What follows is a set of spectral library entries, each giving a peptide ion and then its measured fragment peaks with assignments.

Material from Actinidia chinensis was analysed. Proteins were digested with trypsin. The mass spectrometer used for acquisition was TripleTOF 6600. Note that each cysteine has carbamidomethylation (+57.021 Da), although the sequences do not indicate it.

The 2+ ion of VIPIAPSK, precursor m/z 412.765
120.079, 20; 129.102, 12 <y1-H2O>
136.076, 16; 171.150, 24
183.076, 12; 183.150, 24
185.164, 187 <a2>; 199.149, 16
199.182, 35; 200.105, 28
213.159, 145 <b2>; 227.170, 16
234.142, 24 <y2>; 251.103, 19
306.693, 683 <y6(2+)>; 313.186, 16 <y3-H2O>
330.796, 24; 331.197, 76 <y3>
353.800, 16; 358.804, 16
376.796, 32; 396.773, 16
402.235, 72 <y4>; 402.776, 16
406.778, 24; 407.117, 16
461.710, 16; 515.311, 24 <y5>
518.809, 28; 519.303, 36
519.725, 31; 545.138, 16
568.762, 28; 569.254, 28
573.262, 44; 594.362, 20 <y6-H2O>
605.323, 20; 606.330, 20
610.474, 13; 612.372, 1000 <y6>
677.361, 16; 741.334, 12
759.344, 24; 804.320, 24
809.439, 25; 853.460, 17
903.404, 12; 923.511, 36
1037.435, 65
Probability: 0.99

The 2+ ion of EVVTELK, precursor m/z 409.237
129.102, 11 <y1-H2O>; 130.087, 13 <y1-NH3>
147.113, 44 <y1>; 183.113, 226
201.123, 176 <a2>; 211.108, 96 <b2-H2O>
213.086, 12 <int. TE-H2O>; 229.117, 85 <b2>
231.097, 20 <int. TE>; 260.197, 165 <y2>
282.182, 91; 286.177, 21 <y5-H2O(2+)>
295.182, 273 <y5(2+)>; 310.177, 176 <b3-H2O>
312.155, 13; 371.229, 53 <y3-H2O>
389.239, 212 <y3>; 391.227, 77
393.213, 41; 400.232, 73 <p-H2O(2+)>
411.223, 115 <b4-H2O>; 472.276, 27 <y4-H2O>
490.288, 1000 <y4>; 522.255, 60
540.267, 24 <b5-H2O>; 571.342, 16 <y5-H2O>
589.356, 773 <y5>; 688.421, 17 <y6>
Probability: 0.99